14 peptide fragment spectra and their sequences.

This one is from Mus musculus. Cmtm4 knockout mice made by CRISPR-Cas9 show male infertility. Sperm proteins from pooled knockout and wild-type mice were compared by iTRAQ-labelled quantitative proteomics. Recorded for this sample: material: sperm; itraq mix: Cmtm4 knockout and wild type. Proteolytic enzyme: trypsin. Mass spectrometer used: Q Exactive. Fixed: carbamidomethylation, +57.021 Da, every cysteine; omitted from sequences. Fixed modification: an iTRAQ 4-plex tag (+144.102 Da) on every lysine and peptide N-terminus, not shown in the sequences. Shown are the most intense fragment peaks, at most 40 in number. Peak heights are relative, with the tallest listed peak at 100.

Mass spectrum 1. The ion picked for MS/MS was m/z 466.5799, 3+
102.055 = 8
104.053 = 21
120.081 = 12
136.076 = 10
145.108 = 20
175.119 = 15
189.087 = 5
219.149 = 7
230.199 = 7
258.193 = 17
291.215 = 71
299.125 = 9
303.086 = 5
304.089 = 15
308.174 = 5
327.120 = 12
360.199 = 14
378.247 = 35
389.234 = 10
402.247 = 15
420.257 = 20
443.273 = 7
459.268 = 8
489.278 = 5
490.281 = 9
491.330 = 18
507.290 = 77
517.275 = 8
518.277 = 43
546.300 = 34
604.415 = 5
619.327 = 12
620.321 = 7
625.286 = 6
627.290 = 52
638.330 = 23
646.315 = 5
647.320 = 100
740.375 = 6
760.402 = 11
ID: LMEEIMSEK
Certainty: 99%
Order not shown by the fragments: none
Annotation:
102.055 = 8 "immonium E"
104.053 = 21 "immonium M"
120.081 = 12 "unknown"
136.076 = 10 "unknown"
145.108 = 20 "cleaved tag"
175.119 = 15 "unknown"
189.087 = 5 "unknown"
219.149 = 7 "unknown"
230.199 = 7 "a1"
258.193 = 17 "b1"
291.215 = 71 "y1"
299.125 = 9 "unknown"
303.086 = 5 "unknown"
304.089 = 15 "unknown"
308.174 = 5 "unknown"
327.120 = 12 "unknown"
360.199 = 14 "unknown"
378.247 = 35 "unknown"
389.234 = 10 "b2"
402.247 = 15 "y2-H2O"
420.257 = 20 "y2"
443.273 = 7 "unknown"
459.268 = 8 "unknown"
489.278 = 5 "y3-H2O"
490.281 = 9 "a3"
491.330 = 18 "unknown"
507.290 = 77 "y3"
517.275 = 8 "unknown"
518.277 = 43 "b3"
546.300 = 34 "unknown"
604.415 = 5 "unknown"
619.327 = 12 "a4"
620.321 = 7 "y4-H2O"
625.286 = 6 "unknown"
627.290 = 52 "unknown"
638.330 = 23 "y4"
646.315 = 5 "unknown"
647.320 = 100 "b4"
740.375 = 6 "unknown"
760.402 = 11 "b5"

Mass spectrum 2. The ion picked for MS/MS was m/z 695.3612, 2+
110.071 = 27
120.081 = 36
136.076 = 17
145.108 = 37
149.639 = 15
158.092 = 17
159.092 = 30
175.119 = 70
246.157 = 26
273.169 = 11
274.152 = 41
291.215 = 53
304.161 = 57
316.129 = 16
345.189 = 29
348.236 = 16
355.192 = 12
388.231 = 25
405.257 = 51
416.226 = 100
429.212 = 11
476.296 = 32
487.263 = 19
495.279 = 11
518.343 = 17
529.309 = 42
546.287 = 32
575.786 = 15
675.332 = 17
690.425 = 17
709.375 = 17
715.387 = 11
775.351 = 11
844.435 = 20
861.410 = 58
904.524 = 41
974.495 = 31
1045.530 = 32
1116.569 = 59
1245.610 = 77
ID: EAAIWELEER
Certainty: 99%
Order not shown by the fragments: L7-E8
Annotation:
110.071 = 27 "unknown"
120.081 = 36 "unknown"
136.076 = 17 "unknown"
145.108 = 37 "cleaved tag"
149.639 = 15 "unknown"
158.092 = 17 "y1-NH3"
159.092 = 30 "immonium W"
175.119 = 70 "y1"
246.157 = 26 "a1"
273.169 = 11 "unknown"
274.152 = 41 "b1"
291.215 = 53 "unknown"
304.161 = 57 "y2"
316.129 = 16 "int WE"
345.189 = 29 "b2"
348.236 = 16 "unknown"
355.192 = 12 "unknown"
388.231 = 25 "a3"
405.257 = 51 "unknown"
416.226 = 100 "b3"
429.212 = 11 "int IWE"
476.296 = 32 "unknown"
487.263 = 19 "unknown"
495.279 = 11 "unknown"
518.343 = 17 "unknown"
529.309 = 42 "b4"
546.287 = 32 "y4"
575.786 = 15 "unknown"
675.332 = 17 "y5"
690.425 = 17 "unknown"
709.375 = 17 "unknown"
715.387 = 11 "b5"
775.351 = 11 "unknown"
844.435 = 20 "b6"
861.410 = 58 "y6"
904.524 = 41 "unknown"
974.495 = 31 "y7"
1045.530 = 32 "y8"
1116.569 = 59 "y9"
1245.610 = 77 "unknown"

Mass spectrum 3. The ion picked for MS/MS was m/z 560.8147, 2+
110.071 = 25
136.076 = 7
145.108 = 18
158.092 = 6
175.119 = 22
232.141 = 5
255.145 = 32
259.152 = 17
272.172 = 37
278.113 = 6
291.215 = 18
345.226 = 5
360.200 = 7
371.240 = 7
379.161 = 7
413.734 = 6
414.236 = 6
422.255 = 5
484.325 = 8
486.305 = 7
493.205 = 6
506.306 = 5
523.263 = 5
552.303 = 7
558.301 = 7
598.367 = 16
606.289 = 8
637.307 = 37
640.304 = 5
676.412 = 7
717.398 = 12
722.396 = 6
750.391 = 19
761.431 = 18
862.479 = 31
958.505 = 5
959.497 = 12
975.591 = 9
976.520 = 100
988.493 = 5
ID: NTYNLVPR
Certainty: 99%
Order not shown by the fragments: none
Annotation:
110.071 = 25 "unknown"
136.076 = 7 "immonium Y"
145.108 = 18 "cleaved tag"
158.092 = 6 "y1-NH3"
175.119 = 22 "y1"
232.141 = 5 "unknown"
255.145 = 32 "y2-NH3"
259.152 = 17 "b1"
272.172 = 37 "y2"
278.113 = 6 "int YN"
291.215 = 18 "unknown"
345.226 = 5 "unknown"
360.200 = 7 "b2"
371.240 = 7 "y3"
379.161 = 7 "int TYN"
413.734 = 6 "unknown"
414.236 = 6 "unknown"
422.255 = 5 "unknown"
484.325 = 8 "y4"
486.305 = 7 "unknown"
493.205 = 6 "unknown"
506.306 = 5 "unknown"
523.263 = 5 "b3"
552.303 = 7 "prec-NH3(2+)"
558.301 = 7 "unknown"
598.367 = 16 "y5"
606.289 = 8 "unknown"
637.307 = 37 "b4"
640.304 = 5 "unknown"
676.412 = 7 "unknown"
717.398 = 12 "unknown"
722.396 = 6 "a5"
750.391 = 19 "b5"
761.431 = 18 "y6"
862.479 = 31 "y7"
958.505 = 5 "unknown"
959.497 = 12 "unknown"
975.591 = 9 "unknown"
976.520 = 100 "unknown"
988.493 = 5 "unknown"

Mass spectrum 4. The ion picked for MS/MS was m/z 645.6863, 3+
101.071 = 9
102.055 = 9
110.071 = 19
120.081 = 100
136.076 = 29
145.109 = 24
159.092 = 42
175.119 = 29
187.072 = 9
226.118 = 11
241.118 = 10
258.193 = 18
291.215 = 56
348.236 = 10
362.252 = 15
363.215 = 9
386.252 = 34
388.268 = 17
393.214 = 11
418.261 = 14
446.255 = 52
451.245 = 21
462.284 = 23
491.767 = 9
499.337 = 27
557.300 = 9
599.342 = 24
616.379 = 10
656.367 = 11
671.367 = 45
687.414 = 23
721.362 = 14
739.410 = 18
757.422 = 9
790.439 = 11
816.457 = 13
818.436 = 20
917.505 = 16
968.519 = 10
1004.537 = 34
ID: LGMPQFLSTEAQSLLR
Certainty: 99%
Order not shown by the fragments: G2-M3, P4-Q5, Q12-L15
Annotation:
101.071 = 9 "immonium Q"
102.055 = 9 "immonium E"
110.071 = 19 "unknown"
120.081 = 100 "immonium F"
136.076 = 29 "unknown"
145.109 = 24 "cleaved tag"
159.092 = 42 "unknown"
175.119 = 29 "y1"
187.072 = 9 "unknown"
226.118 = 11 "int PQ"
241.118 = 10 "unknown"
258.193 = 18 "b1"
291.215 = 56 "unknown"
348.236 = 10 "unknown"
362.252 = 15 "unknown"
363.215 = 9 "unknown"
386.252 = 34 "unknown"
388.268 = 17 "unknown"
393.214 = 11 "unknown"
418.261 = 14 "a3"
446.255 = 52 "b3"
451.245 = 21 "unknown"
462.284 = 23 "unknown"
491.767 = 9 "unknown"
499.337 = 27 "unknown"
557.300 = 9 "unknown"
599.342 = 24 "unknown"
616.379 = 10 "y5"
656.367 = 11 "unknown"
671.367 = 45 "b5"
687.414 = 23 "y6"
721.362 = 14 "unknown"
739.410 = 18 "unknown"
757.422 = 9 "unknown"
790.439 = 11 "a6"
816.457 = 13 "y7"
818.436 = 20 "b6"
917.505 = 16 "y8"
968.519 = 10 "unknown"
1004.537 = 34 "y9"

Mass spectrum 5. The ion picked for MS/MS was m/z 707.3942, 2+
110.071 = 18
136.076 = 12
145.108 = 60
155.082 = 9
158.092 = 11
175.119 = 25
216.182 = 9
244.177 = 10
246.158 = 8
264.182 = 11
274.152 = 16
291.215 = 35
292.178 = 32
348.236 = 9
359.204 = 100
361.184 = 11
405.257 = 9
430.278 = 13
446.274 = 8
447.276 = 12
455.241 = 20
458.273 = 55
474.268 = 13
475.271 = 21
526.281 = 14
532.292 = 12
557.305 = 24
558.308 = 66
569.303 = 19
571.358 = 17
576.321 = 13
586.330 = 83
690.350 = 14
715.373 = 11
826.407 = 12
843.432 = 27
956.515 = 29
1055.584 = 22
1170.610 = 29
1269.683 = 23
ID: VDVIQEPGLSGR
Certainty: 99%
Order not shown by the fragments: P7-G11
Annotation:
110.071 = 18 "unknown"
136.076 = 12 "unknown"
145.108 = 60 "cleaved tag"
155.082 = 9 "int PG"
158.092 = 11 "y1-NH3"
175.119 = 25 "y1"
216.182 = 9 "a1"
244.177 = 10 "b1"
246.158 = 8 "unknown"
264.182 = 11 "unknown"
274.152 = 16 "unknown"
291.215 = 35 "unknown"
292.178 = 32 "unknown"
348.236 = 9 "unknown"
359.204 = 100 "b2"
361.184 = 11 "unknown"
405.257 = 9 "unknown"
430.278 = 13 "a3"
446.274 = 8 "unknown"
447.276 = 12 "unknown"
455.241 = 20 "unknown"
458.273 = 55 "b3"
474.268 = 13 "unknown"
475.271 = 21 "unknown"
526.281 = 14 "unknown"
532.292 = 12 "unknown"
557.305 = 24 "unknown"
558.308 = 66 "unknown"
569.303 = 19 "y6-NH3"
571.358 = 17 "b4"
576.321 = 13 "unknown"
586.330 = 83 "y6"
690.350 = 14 "unknown"
715.373 = 11 "y7"
826.407 = 12 "y8-NH3"
843.432 = 27 "y8"
956.515 = 29 "y9"
1055.584 = 22 "y10"
1170.610 = 29 "y11"
1269.683 = 23 "unknown"

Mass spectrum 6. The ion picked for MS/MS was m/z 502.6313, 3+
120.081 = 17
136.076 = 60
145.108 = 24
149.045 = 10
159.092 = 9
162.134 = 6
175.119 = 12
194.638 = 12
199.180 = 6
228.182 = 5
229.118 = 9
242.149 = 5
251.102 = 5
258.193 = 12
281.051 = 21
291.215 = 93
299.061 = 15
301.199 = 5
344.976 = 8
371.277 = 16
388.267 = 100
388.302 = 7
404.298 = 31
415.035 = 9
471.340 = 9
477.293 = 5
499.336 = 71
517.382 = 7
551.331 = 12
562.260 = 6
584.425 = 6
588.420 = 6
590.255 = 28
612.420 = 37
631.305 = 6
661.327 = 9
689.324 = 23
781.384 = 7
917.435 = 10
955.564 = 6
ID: IIQLLDDYPK
Certainty: 99%
Order not shown by the fragments: none
Annotation:
120.081 = 17 "unknown"
136.076 = 60 "immonium Y"
145.108 = 24 "cleaved tag"
149.045 = 10 "unknown"
159.092 = 9 "unknown"
162.134 = 6 "unknown"
175.119 = 12 "unknown"
194.638 = 12 "y2(2+)"
199.180 = 6 "unknown"
228.182 = 5 "unknown"
229.118 = 9 "int LD"
242.149 = 5 "int IQ"
251.102 = 5 "unknown"
258.193 = 12 "b1"
281.051 = 21 "unknown"
291.215 = 93 "y1"
299.061 = 15 "unknown"
301.199 = 5 "unknown"
344.976 = 8 "unknown"
371.277 = 16 "b2"
388.267 = 100 "y2"
388.302 = 7 "unknown"
404.298 = 31 "unknown"
415.035 = 9 "unknown"
471.340 = 9 "a3"
477.293 = 5 "unknown"
499.336 = 71 "b3"
517.382 = 7 "unknown"
551.331 = 12 "y3"
562.260 = 6 "unknown"
584.425 = 6 "a4"
588.420 = 6 "unknown"
590.255 = 28 "unknown"
612.420 = 37 "b4"
631.305 = 6 "unknown"
661.327 = 9 "unknown"
689.324 = 23 "unknown"
781.384 = 7 "y5"
917.435 = 10 "unknown"
955.564 = 6 "b7"

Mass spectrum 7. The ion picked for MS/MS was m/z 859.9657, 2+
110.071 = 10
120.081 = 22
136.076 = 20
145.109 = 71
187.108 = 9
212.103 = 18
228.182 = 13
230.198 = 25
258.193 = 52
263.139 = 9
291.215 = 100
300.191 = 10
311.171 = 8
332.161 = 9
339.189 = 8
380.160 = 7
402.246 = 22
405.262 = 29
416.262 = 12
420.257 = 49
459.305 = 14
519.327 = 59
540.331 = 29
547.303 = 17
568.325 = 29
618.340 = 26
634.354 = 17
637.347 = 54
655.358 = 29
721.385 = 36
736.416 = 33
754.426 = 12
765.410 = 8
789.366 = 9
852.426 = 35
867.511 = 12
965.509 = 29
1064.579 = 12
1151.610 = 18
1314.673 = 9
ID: LFYSVLMSDVEK
Certainty: 99%
Order not shown by the fragments: none
Annotation:
110.071 = 10 "unknown"
120.081 = 22 "immonium F"
136.076 = 20 "immonium Y"
145.109 = 71 "cleaved tag"
187.108 = 9 "int SV"
212.103 = 18 "unknown"
228.182 = 13 "unknown"
230.198 = 25 "a1"
258.193 = 52 "b1"
263.139 = 9 "unknown"
291.215 = 100 "y1"
300.191 = 10 "int SVL"
311.171 = 8 "unknown"
332.161 = 9 "int LMS"
339.189 = 8 "unknown"
380.160 = 7 "unknown"
402.246 = 22 "y2-H2O"
405.262 = 29 "b2"
416.262 = 12 "unknown"
420.257 = 49 "y2"
459.305 = 14 "unknown"
519.327 = 59 "y3"
540.331 = 29 "a3"
547.303 = 17 "unknown"
568.325 = 29 "b3"
618.340 = 26 "unknown"
634.354 = 17 "y4"
637.347 = 54 "b4-H2O"
655.358 = 29 "b4"
721.385 = 36 "y5"
736.416 = 33 "b5-H2O"
754.426 = 12 "b5"
765.410 = 8 "unknown"
789.366 = 9 "unknown"
852.426 = 35 "y6"
867.511 = 12 "b6"
965.509 = 29 "y7"
1064.579 = 12 "y8"
1151.610 = 18 "y9"
1314.673 = 9 "y10"

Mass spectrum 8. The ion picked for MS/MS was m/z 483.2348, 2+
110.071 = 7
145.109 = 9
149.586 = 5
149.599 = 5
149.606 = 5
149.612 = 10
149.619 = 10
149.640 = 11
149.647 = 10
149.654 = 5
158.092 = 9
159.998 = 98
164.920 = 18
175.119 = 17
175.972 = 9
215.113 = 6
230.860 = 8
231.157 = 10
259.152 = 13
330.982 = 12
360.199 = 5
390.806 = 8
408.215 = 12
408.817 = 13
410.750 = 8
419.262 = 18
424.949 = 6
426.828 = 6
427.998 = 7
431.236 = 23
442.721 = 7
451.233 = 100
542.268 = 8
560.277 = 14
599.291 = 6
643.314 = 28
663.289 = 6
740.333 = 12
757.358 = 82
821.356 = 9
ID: NM[+15.9949]EAGAGR
Certainty: 99%
Order not shown by the fragments: A6-G7
Annotation:
110.071 = 7 "unknown"
145.109 = 9 "cleaved tag"
149.586 = 5 "unknown"
149.599 = 5 "unknown"
149.606 = 5 "unknown"
149.612 = 10 "unknown"
149.619 = 10 "unknown"
149.640 = 11 "unknown"
149.647 = 10 "unknown"
149.654 = 5 "unknown"
158.092 = 9 "y1-NH3"
159.998 = 98 "unknown"
164.920 = 18 "unknown"
175.119 = 17 "y1"
175.972 = 9 "unknown"
215.113 = 6 "y2-NH3"
230.860 = 8 "unknown"
231.157 = 10 "a1"
259.152 = 13 "b1"
330.982 = 12 "unknown"
360.199 = 5 "y4"
390.806 = 8 "unknown"
408.215 = 12 "unknown"
408.817 = 13 "unknown"
410.750 = 8 "unknown"
419.262 = 18 "unknown"
424.949 = 6 "unknown"
426.828 = 6 "unknown"
427.998 = 7 "unknown"
431.236 = 23 "y5"
442.721 = 7 "unknown"
451.233 = 100 "prec-CH4SO(2+)"
542.268 = 8 "y6-H2O"
560.277 = 14 "y6"
599.291 = 6 "b5-CH4SO"
643.314 = 28 "y7-CH4SO"
663.289 = 6 "b5"
740.333 = 12 "unknown"
757.358 = 82 "unknown"
821.356 = 9 "unknown"

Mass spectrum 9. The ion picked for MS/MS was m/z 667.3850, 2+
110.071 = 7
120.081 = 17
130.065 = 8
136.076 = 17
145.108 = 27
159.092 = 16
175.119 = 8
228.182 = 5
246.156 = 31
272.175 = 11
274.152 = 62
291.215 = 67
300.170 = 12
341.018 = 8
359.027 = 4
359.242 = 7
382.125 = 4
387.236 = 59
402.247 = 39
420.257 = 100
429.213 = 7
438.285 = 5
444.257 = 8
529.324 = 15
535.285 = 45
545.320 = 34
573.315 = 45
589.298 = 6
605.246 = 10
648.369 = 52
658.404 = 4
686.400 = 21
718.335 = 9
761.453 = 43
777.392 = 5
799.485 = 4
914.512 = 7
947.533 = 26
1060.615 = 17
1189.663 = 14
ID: ELWIIDEK
Certainty: 99%
Order not shown by the fragments: none
Annotation:
110.071 = 7 "unknown"
120.081 = 17 "unknown"
130.065 = 8 "unknown"
136.076 = 17 "unknown"
145.108 = 27 "cleaved tag"
159.092 = 16 "immonium W"
175.119 = 8 "unknown"
228.182 = 5 "unknown"
246.156 = 31 "a1"
272.175 = 11 "int LW-CO"
274.152 = 62 "b1"
291.215 = 67 "y1"
300.170 = 12 "int LW"
341.018 = 8 "unknown"
359.027 = 4 "unknown"
359.242 = 7 "a2"
382.125 = 4 "unknown"
387.236 = 59 "b2"
402.247 = 39 "y2-H2O"
420.257 = 100 "y2"
429.213 = 7 "unknown"
438.285 = 5 "unknown"
444.257 = 8 "unknown"
529.324 = 15 "unknown"
535.285 = 45 "y3"
545.320 = 34 "a3"
573.315 = 45 "b3"
589.298 = 6 "unknown"
605.246 = 10 "unknown"
648.369 = 52 "y4"
658.404 = 4 "a4"
686.400 = 21 "b4"
718.335 = 9 "unknown"
761.453 = 43 "y5"
777.392 = 5 "unknown"
799.485 = 4 "b5"
914.512 = 7 "b6"
947.533 = 26 "y6"
1060.615 = 17 "y7"
1189.663 = 14 "unknown"

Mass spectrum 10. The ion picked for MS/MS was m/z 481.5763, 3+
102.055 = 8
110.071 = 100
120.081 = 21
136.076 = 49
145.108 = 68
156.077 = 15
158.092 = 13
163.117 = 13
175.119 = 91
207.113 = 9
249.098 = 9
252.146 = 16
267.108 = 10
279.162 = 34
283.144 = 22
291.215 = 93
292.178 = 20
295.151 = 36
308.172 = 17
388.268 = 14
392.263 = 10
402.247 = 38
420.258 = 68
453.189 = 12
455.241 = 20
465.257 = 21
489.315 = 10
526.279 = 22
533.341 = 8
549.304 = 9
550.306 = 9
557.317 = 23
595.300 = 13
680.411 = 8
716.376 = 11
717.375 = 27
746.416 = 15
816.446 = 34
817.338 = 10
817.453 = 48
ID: FYASSGEHEK
Certainty: 99%
Order not shown by the fragments: S4-E7
Annotation:
102.055 = 8 "immonium E"
110.071 = 100 "immonium H"
120.081 = 21 "immonium F"
136.076 = 49 "immonium Y"
145.108 = 68 "cleaved tag"
156.077 = 15 "unknown"
158.092 = 13 "unknown"
163.117 = 13 "unknown"
175.119 = 91 "unknown"
207.113 = 9 "unknown"
249.098 = 9 "int EH-H2O"
252.146 = 16 "unknown"
267.108 = 10 "int EH"
279.162 = 34 "y3(2+)"
283.144 = 22 "unknown"
291.215 = 93 "y1"
292.178 = 20 "b1"
295.151 = 36 "unknown"
308.172 = 17 "unknown"
388.268 = 14 "unknown"
392.263 = 10 "unknown"
402.247 = 38 "y2-H2O"
420.258 = 68 "y2"
453.189 = 12 "unknown"
455.241 = 20 "b2"
465.257 = 21 "unknown"
489.315 = 10 "unknown"
526.279 = 22 "b3"
533.341 = 8 "unknown"
549.304 = 9 "unknown"
550.306 = 9 "unknown"
557.317 = 23 "y3"
595.300 = 13 "b4-H2O"
680.411 = 8 "unknown"
716.376 = 11 "unknown"
717.375 = 27 "unknown"
746.416 = 15 "unknown"
816.446 = 34 "unknown"
817.338 = 10 "unknown"
817.453 = 48 "unknown"

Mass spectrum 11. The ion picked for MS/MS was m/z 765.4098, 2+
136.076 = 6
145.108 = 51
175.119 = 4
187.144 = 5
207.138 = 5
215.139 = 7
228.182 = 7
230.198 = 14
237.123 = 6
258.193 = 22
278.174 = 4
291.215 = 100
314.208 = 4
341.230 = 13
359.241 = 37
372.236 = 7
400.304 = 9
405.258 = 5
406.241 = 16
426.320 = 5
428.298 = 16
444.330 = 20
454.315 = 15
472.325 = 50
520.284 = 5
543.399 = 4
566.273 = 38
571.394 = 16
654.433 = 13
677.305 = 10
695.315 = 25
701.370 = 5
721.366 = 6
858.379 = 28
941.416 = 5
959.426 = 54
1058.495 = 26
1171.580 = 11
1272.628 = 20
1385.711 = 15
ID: ITLVTYECDK
Certainty: 99%
Order not shown by the fragments: none
Annotation:
136.076 = 6 "immonium Y"
145.108 = 51 "cleaved tag"
175.119 = 4 "unknown"
187.144 = 5 "int TL-CO"
207.138 = 5 "unknown"
215.139 = 7 "int TL"
228.182 = 7 "unknown"
230.198 = 14 "a1"
237.123 = 6 "unknown"
258.193 = 22 "b1"
278.174 = 4 "unknown"
291.215 = 100 "y1"
314.208 = 4 "int TLV"
341.230 = 13 "b2-H2O"
359.241 = 37 "b2"
372.236 = 7 "unknown"
400.304 = 9 "unknown"
405.258 = 5 "unknown"
406.241 = 16 "y2"
426.320 = 5 "unknown"
428.298 = 16 "unknown"
444.330 = 20 "a3"
454.315 = 15 "b3-H2O"
472.325 = 50 "b3"
520.284 = 5 "unknown"
543.399 = 4 "a4"
566.273 = 38 "y3"
571.394 = 16 "b4"
654.433 = 13 "b5-H2O"
677.305 = 10 "y4-H2O"
695.315 = 25 "y4"
701.370 = 5 "unknown"
721.366 = 6 "unknown"
858.379 = 28 "y5"
941.416 = 5 "y6-H2O"
959.426 = 54 "y6"
1058.495 = 26 "y7"
1171.580 = 11 "y8"
1272.628 = 20 "y9"
1385.711 = 15 "unknown"

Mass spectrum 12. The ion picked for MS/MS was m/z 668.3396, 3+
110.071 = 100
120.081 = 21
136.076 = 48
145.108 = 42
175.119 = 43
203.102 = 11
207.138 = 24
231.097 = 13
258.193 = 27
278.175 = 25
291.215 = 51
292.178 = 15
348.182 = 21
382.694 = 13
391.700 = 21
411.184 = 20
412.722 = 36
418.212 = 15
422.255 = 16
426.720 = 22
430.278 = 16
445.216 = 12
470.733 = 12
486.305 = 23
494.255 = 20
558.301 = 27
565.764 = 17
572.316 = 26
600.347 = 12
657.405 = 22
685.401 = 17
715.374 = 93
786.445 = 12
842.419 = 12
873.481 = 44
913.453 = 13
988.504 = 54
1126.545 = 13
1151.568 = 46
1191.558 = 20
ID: LIDNDHYDSENIAAIR
Certainty: 90%
Order not shown by the fragments: I2-D3, N11-I12, A13-I15
Annotation:
110.071 = 100 "immonium H"
120.081 = 21 "unknown"
136.076 = 48 "immonium Y"
145.108 = 42 "cleaved tag"
175.119 = 43 "y1"
203.102 = 11 "unknown"
207.138 = 24 "unknown"
231.097 = 13 "unknown"
258.193 = 27 "b1"
278.175 = 25 "unknown"
291.215 = 51 "unknown"
292.178 = 15 "unknown"
348.182 = 21 "unknown"
382.694 = 13 "unknown"
391.700 = 21 "unknown"
411.184 = 20 "unknown"
412.722 = 36 "unknown"
418.212 = 15 "unknown"
422.255 = 16 "unknown"
426.720 = 22 "b6(2+)"
430.278 = 16 "y4"
445.216 = 12 "unknown"
470.733 = 12 "unknown"
486.305 = 23 "b3"
494.255 = 20 "unknown"
558.301 = 27 "unknown"
565.764 = 17 "b8(2+)"
572.316 = 26 "unknown"
600.347 = 12 "b4"
657.405 = 22 "y6"
685.401 = 17 "unknown"
715.374 = 93 "b5"
786.445 = 12 "y7"
842.419 = 12 "unknown"
873.481 = 44 "y8"
913.453 = 13 "unknown"
988.504 = 54 "y9"
1126.545 = 13 "unknown"
1151.568 = 46 "y10"
1191.558 = 20 "unknown"

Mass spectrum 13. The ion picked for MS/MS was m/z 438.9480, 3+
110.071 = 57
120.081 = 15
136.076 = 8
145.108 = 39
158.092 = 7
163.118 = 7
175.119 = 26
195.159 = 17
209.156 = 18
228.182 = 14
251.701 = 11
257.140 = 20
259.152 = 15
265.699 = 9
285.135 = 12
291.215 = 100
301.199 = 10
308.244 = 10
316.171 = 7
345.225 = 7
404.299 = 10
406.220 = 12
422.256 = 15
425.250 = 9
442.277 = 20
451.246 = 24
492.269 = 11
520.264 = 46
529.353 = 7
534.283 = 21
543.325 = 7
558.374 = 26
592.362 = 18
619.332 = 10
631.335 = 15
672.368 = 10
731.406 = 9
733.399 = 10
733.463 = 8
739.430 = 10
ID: KIIETPGIR
Certainty: 99%
Order not shown by the fragments: G7-I8
Annotation:
110.071 = 57 "unknown"
120.081 = 15 "unknown"
136.076 = 8 "unknown"
145.108 = 39 "cleaved tag"
158.092 = 7 "y1-NH3"
163.118 = 7 "unknown"
175.119 = 26 "y1"
195.159 = 17 "unknown"
209.156 = 18 "b1(2+)"
228.182 = 14 "unknown"
251.701 = 11 "unknown"
257.140 = 20 "unknown"
259.152 = 15 "unknown"
265.699 = 9 "b2(2+)"
285.135 = 12 "unknown"
291.215 = 100 "unknown"
301.199 = 10 "unknown"
308.244 = 10 "unknown"
316.171 = 7 "unknown"
345.225 = 7 "y3"
404.299 = 10 "unknown"
406.220 = 12 "unknown"
422.256 = 15 "unknown"
425.250 = 9 "y4-NH3"
442.277 = 20 "y4"
451.246 = 24 "unknown"
492.269 = 11 "unknown"
520.264 = 46 "unknown"
529.353 = 7 "unknown"
534.283 = 21 "unknown"
543.325 = 7 "y5"
558.374 = 26 "unknown"
592.362 = 18 "unknown"
619.332 = 10 "unknown"
631.335 = 15 "unknown"
672.368 = 10 "y6"
731.406 = 9 "unknown"
733.399 = 10 "unknown"
733.463 = 8 "unknown"
739.430 = 10 "unknown"

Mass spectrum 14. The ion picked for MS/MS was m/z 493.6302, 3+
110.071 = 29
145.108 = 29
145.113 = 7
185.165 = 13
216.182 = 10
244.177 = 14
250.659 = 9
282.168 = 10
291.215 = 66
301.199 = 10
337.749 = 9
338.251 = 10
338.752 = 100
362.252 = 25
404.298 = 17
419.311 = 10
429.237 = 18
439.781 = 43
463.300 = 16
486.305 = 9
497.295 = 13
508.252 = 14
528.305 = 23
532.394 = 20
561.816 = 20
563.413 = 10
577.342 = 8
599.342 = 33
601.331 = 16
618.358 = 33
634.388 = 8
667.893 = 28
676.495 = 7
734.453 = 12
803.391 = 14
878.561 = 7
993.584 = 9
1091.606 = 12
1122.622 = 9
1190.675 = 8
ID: VLEDSDLKK
Certainty: 99%
Order not shown by the fragments: S5-D6
Annotation:
110.071 = 29 "unknown"
145.108 = 29 "cleaved tag"
145.113 = 7 "unknown"
185.165 = 13 "unknown"
216.182 = 10 "a1"
244.177 = 14 "b1"
250.659 = 9 "unknown"
282.168 = 10 "unknown"
291.215 = 66 "y1"
301.199 = 10 "unknown"
337.749 = 9 "unknown"
338.251 = 10 "unknown"
338.752 = 100 "y3(2+)"
362.252 = 25 "unknown"
404.298 = 17 "unknown"
419.311 = 10 "unknown"
429.237 = 18 "unknown"
439.781 = 43 "y5(2+)"
463.300 = 16 "unknown"
486.305 = 9 "b3"
497.295 = 13 "y6(2+)"
508.252 = 14 "unknown"
528.305 = 23 "unknown"
532.394 = 20 "unknown"
561.816 = 20 "y7(2+)"
563.413 = 10 "y2"
577.342 = 8 "unknown"
599.342 = 33 "unknown"
601.331 = 16 "b4"
618.358 = 33 "y8(2+)"
634.388 = 8 "unknown"
667.893 = 28 "unknown"
676.495 = 7 "y3"
734.453 = 12 "unknown"
803.391 = 14 "b6"
878.561 = 7 "y5"
993.584 = 9 "y6"
1091.606 = 12 "unknown"
1122.622 = 9 "y7"
1190.675 = 8 "unknown"